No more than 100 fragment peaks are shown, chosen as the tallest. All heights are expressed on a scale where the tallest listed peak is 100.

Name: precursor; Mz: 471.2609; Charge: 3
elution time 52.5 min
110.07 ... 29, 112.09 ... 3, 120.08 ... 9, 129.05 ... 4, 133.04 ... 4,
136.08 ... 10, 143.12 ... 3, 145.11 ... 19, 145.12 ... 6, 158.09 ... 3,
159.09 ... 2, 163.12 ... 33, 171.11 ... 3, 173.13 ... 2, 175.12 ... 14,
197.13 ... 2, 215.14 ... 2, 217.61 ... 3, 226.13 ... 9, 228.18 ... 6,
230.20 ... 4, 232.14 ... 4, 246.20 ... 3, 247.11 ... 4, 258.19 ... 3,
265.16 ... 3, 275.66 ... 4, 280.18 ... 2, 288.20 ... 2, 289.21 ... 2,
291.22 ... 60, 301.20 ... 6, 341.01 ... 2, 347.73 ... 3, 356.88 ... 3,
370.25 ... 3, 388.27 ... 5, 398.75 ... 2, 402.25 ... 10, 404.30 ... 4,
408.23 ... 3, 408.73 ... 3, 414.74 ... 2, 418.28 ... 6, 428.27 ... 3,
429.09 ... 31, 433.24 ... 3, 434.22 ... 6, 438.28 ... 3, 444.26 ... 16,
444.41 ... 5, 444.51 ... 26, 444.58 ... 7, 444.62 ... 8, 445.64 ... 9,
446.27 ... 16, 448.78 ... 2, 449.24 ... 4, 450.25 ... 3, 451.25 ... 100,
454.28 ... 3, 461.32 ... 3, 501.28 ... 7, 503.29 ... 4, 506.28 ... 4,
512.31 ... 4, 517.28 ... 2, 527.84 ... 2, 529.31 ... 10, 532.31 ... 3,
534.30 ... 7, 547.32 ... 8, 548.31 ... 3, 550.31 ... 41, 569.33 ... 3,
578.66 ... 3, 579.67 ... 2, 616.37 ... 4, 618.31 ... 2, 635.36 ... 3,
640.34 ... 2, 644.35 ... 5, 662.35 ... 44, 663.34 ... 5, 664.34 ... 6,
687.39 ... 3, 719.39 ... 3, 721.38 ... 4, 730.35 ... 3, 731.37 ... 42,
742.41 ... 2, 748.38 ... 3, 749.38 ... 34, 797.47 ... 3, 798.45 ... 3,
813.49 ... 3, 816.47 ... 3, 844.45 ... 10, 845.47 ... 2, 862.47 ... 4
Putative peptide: (itraq4)-STLTDSLVC(cam)K(itraq4), near certain, 99%
PTMs: an iTRAQ 4-plex tag on the N-terminus, carbamidomethylation on C9 and an iTRAQ 4-plex tag on K10 | Elemental formula: C54[13C]6H106N14[15N]2O20S | Calculated monoisotopic mass: 1410.7632 Da | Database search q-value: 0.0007 | Neutral mass: 1410.761 Da
Matched peaks:
* 133.04 = immonium C(cam)
* 145.11 = cleaved tag
* 197.13 = internal TL-H2O
* 215.14 = internal TL
* 217.61 = y2-NH3^2
* 226.13 = y2^2
* 232.14 = b1
* 275.66 = y3^2
* 291.22 = y1
* 418.28 = a3
* 433.24 = y6^2
* 434.22 = y2-NH3
* 446.27 = b3
* 451.25 = y2
* 529.31 = b4-H2O
* 532.31 = y3-H2O
* 547.32 = b4
* 550.31 = y3
* 662.35 = b5
* 663.34 = b5 M+1
* 721.38 = a6
* 731.37 = b6-H2O
* 749.38 = b6
* 844.45 = b7-H2O
* 862.47 = b7

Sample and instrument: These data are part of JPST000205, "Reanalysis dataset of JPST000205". The sample material stems from Homo sapiens. Sample details: strain: HCT116; material: cells; health: colorectal cancer; itraq mix: metastatic clone (116, 117) vs non-metastatic parent clone (114, 115). Digestion protease: trypsin. Mass spectrometer used: LTQ Orbitrap Velos.